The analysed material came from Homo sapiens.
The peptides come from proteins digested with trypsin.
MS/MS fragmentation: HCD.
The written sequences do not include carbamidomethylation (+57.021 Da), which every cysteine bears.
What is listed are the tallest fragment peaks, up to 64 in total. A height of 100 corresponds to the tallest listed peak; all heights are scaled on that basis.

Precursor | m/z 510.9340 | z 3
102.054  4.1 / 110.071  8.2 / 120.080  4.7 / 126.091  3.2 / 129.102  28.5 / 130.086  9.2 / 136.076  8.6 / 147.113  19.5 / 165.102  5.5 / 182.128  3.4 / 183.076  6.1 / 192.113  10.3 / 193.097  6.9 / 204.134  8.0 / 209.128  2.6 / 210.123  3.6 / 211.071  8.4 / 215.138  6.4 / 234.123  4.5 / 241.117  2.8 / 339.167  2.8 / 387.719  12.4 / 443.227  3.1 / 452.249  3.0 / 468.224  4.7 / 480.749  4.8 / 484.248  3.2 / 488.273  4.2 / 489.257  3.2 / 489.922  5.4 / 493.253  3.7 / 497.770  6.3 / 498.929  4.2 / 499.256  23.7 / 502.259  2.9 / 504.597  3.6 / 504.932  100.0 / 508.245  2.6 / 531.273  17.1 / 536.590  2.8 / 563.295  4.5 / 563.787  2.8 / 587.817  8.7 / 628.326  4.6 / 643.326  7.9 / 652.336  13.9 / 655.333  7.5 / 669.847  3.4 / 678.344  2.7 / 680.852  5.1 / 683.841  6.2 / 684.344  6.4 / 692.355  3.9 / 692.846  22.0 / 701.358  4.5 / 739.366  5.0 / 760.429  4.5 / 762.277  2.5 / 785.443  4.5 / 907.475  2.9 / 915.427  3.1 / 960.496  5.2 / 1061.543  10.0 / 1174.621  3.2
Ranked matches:
1. [Acetyl]-KGEITGEVRMPSGK, 50%
2. [Acetyl]-KGELTGEVRMPSGK, 50%
Peak labels under the best match: p-H2O+++ = 504.932, y1-H2O = 129.102, b13++ = 692.846, y1 = 147.113, y10++ = 531.273, y12++ = 652.336, y7++ = 387.719, y10 = 1061.543, y1-NH3 = 130.086, y11++ = 587.817, y2 = 204.134, y12-H2O++ = 643.326, b12-H2O++ = 655.333, b13-H2O++ isotope = 684.344, int(IT) = 215.138, b9-H2O++ = 497.770, b13-H2O++ = 683.841, y9 = 960.496, y13++ = 680.852, b7-H2O = 739.366, y9++ = 480.749, b6 = 628.326, b10-H2O++ = 563.295, Imm-E = 102.054, b2-H2O = 210.123, y11 = 1174.621, y8-H2O++ = 443.227, b4-H2O = 452.249, b3-H2O = 339.167, b10-NH3++ = 563.787